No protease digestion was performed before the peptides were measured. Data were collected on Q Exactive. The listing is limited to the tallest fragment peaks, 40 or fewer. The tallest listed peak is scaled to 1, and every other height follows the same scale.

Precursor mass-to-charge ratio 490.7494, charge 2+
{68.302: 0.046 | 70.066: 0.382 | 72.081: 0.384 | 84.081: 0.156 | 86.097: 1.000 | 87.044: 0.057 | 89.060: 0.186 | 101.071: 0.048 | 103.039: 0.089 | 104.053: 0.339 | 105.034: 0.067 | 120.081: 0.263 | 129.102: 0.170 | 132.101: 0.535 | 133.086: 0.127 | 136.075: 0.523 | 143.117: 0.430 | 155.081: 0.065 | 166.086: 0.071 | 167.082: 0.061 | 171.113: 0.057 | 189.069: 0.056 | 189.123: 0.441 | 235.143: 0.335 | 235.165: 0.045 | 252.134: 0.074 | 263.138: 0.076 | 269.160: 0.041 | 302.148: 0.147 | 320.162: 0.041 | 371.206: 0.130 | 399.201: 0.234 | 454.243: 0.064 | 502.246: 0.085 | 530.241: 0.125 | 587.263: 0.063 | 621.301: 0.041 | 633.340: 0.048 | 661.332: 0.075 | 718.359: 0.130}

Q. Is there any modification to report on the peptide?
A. No reportable modification.

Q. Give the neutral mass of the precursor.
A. Result 979.484 Da; calc: (m/z − 1.00728) × 2.

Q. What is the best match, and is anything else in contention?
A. VYPPGFMGL
How sure: very strong

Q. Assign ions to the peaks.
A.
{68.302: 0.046 [?] | 70.066: 0.382 [imm. P] | 72.081: 0.384 [imm. V] | 84.081: 0.156 [?] | 86.097: 1.000 [imm. L/I] | 87.044: 0.057 [?] | 89.060: 0.186 [?] | 101.071: 0.048 [?] | 103.039: 0.089 [?] | 104.053: 0.339 [imm. M] | 105.034: 0.067 [?] | 120.081: 0.263 [imm. F] | 129.102: 0.170 [?] | 132.101: 0.535 [y1] | 133.086: 0.127 [?] | 136.075: 0.523 [imm. Y] | 143.117: 0.430 [?] | 155.081: 0.065 [int PG] | 166.086: 0.071 [?] | 167.082: 0.061 [?] | 171.113: 0.057 [y2-H2O] | 189.069: 0.056 [int MG] | 189.123: 0.441 [y2] | 235.143: 0.335 [a2] | 235.165: 0.045 [?] | 252.134: 0.074 [int PPG] | 263.138: 0.076 [b2] | 269.160: 0.041 [?] | 302.148: 0.147 [int PGF] | 320.162: 0.041 [y3] | 371.206: 0.130 [?] | 399.201: 0.234 [int PPGF] | 454.243: 0.064 [?] | 502.246: 0.085 [?] | 530.241: 0.125 [int PPGFM] | 587.263: 0.063 [int PPGFMG] | 621.301: 0.041 [y6] | 633.340: 0.048 [a6] | 661.332: 0.075 [b6] | 718.359: 0.130 [y7]}